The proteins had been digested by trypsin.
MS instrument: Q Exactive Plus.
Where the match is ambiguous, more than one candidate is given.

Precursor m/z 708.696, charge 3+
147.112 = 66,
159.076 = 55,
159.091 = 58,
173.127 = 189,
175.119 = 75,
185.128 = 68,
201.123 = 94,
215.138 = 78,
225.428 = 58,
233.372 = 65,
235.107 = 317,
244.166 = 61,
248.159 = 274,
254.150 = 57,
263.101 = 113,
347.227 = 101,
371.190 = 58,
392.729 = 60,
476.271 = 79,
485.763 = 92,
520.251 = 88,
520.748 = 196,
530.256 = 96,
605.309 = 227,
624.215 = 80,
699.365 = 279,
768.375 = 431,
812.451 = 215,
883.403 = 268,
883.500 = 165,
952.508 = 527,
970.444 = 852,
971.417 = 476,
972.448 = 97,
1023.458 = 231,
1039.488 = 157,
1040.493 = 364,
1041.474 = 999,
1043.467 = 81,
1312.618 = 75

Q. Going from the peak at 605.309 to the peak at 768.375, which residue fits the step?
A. The residue mass of tyrosine (Y) is 163.063, which matches the gap of 163.066.

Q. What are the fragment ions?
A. 147.112: y1 +K; 248.159: y2 +T; 347.227: y3 +V; 476.271: y4 +E; 605.309: y5 +E; 768.375: y6 +Y; 883.403: y7 +D; 970.444: y8 +S; 1041.474: y9 +A; 1312.618: y12 +ASI; 699.365: b6; 812.451: b7 +L; 883.500: b8 +A; 485.763: b9(2+) +S; 1023.458: y9-H2O; 952.508: b9-H2O; 159.076: int AS; 173.127: int SI-CO; 185.128: int LA; 201.123: int SI; 371.190: int LEQ

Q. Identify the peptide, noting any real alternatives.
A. AKLEQELASIASDYEEVTK 99%

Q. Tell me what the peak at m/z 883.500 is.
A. Peak m/z 883.500 -> b8: the first 8 residues (AKLEQELA), charge 1+.

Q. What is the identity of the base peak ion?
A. The ion y9 gives the peak at m/z 1041.474; it corresponds to the last 9 residues (ASDYEEVTK), charge 1+.